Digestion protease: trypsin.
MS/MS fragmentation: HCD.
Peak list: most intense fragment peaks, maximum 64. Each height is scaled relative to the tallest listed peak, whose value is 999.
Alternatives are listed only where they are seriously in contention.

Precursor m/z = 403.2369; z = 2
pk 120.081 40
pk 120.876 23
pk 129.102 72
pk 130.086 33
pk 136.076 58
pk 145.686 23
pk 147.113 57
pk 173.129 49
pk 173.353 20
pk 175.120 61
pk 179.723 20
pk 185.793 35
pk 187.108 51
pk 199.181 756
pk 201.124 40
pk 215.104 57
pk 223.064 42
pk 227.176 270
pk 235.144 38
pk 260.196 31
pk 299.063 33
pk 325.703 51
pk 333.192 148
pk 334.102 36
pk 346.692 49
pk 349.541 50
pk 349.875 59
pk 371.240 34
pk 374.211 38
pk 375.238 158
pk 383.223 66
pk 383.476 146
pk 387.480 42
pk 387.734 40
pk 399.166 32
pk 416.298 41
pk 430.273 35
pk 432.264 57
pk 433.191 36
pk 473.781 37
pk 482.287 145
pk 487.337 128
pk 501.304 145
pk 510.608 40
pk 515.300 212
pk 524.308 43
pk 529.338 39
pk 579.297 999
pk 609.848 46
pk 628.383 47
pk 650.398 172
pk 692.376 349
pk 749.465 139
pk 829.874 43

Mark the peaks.
147.113 y1+ +K
333.192 y2+ +W
432.264 y3+ +V
579.297 y4+ +M(ox)
692.376 y5+ +I
346.692 y5++
227.176 b2+ +LI
374.211 b3+ +M(ox)
129.102 y1-H2O+
130.086 y1-NH3+
515.300 y4-CH4SO+
628.383 y5-CH4SO+
199.181 a2+
371.240 precursor-CH4SO++
433.191 internal M(ox)VW

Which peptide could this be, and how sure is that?
LIM(ox)VWK
Estimated confidence: very high, 99%

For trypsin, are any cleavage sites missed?
None were missed.

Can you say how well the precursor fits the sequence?
The error is +3.1 ppm relative to the theoretical m/z of 403.2357.

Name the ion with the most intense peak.
That peak, m/z 579.297, is y4+: the last 4 residues (MVWK), charge 1+.